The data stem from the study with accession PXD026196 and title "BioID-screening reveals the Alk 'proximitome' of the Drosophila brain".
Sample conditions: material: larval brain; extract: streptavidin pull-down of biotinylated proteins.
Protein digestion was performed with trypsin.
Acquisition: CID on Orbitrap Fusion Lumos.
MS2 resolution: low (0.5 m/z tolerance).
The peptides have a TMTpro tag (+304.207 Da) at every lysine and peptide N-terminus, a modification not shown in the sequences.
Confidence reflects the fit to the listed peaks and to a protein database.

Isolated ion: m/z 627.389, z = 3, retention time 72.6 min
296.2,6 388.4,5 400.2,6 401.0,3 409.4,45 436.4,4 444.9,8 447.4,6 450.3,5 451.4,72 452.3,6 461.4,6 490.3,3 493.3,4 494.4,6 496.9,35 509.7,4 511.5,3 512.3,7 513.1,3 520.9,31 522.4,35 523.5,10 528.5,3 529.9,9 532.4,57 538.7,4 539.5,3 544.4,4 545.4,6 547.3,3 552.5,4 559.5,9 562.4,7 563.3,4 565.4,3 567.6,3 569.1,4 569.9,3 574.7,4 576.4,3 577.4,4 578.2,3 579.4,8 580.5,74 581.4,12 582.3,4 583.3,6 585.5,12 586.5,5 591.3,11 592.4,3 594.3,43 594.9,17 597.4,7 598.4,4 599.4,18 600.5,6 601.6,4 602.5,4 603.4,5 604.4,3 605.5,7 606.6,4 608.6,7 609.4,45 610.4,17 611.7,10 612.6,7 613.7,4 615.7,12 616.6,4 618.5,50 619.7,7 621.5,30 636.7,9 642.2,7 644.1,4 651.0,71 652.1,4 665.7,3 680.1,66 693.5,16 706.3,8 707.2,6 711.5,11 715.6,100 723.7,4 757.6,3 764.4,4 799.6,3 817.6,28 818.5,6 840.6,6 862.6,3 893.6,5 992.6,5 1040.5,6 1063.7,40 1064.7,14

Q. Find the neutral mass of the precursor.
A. Take the m/z, subtract 1.00728, multiply what remains by 3, and you get 1879.145 Da.

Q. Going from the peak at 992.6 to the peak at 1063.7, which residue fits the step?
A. For a gap of 71.1, the match is alanine (A), with residue mass 71.0.

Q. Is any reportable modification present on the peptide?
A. No.

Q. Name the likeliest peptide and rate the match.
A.
1. YAATPLAAPVVAK, 0.99

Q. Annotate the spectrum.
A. 451.4 is y1 | 522.4 is y2 | 621.5 is y3 | 817.6 is y5 | 409.4 is y5(2+) | 444.9 is y6(2+) | 585.5 is y9(2+) | 711.5 is b4 | 992.6 is b7 | 496.9 is b7(2+) | 1063.7 is b8 | 532.4 is b8(2+) | 680.1 is b11(2+) | 715.6 is b12(2+) | 693.5 is b4-18 | 523.5 is y2+i | 818.5 is y5+i | 1064.7 is b8+i

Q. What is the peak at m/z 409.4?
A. The ion at m/z 409.4 is y5(2+), corresponding to the last 5 residues (PVVAK), charge 2+.

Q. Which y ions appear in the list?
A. y1, y2, y3, y5, y6 and y9.

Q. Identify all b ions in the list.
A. b4, b7, b8, b11 and b12.